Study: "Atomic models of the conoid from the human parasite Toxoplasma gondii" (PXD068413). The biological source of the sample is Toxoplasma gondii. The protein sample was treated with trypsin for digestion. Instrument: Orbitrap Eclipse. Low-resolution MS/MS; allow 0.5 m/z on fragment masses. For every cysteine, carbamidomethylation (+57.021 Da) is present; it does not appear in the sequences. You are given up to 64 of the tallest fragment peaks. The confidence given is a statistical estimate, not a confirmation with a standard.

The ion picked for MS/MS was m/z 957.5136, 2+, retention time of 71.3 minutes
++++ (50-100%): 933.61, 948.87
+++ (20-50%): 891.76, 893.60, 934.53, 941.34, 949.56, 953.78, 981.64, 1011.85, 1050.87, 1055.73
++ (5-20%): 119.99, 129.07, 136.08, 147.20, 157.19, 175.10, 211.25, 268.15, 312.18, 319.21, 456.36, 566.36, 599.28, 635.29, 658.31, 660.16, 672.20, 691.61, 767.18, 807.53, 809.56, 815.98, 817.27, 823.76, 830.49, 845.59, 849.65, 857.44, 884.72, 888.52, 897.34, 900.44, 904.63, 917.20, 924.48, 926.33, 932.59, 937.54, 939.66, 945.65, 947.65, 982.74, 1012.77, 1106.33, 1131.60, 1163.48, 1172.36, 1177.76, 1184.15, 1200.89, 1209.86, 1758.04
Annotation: 175.10 = y1 +R, 319.21 = y3 +GS, 933.61 = y8, 1758.04 = y17, 981.64 = b10, 157.19 = y1-H2O, 268.15 = b2-NH3, 849.65 = b9-NH3, 129.07 = a1, 948.87 = p-H2O++, 934.53 = y8 M+1, 982.74 = b10 M+1
Putative IDs:
#1 RQILVGGAADWSVLEGSR (confidence 90%)
Modified residues: none; Explained intensity: 29%; Bond coverage: 4 of 17; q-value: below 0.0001; Protein match: Kinesin motor domain-containing protein (TGME49_267370, S8EYX5); Position in protein: 510-527; Organism: Toxoplasma gondii; Precursor neutral mass: 1913.013 Da; Order not shown by the fragments: Q2-D10, W11-E15, G16-S17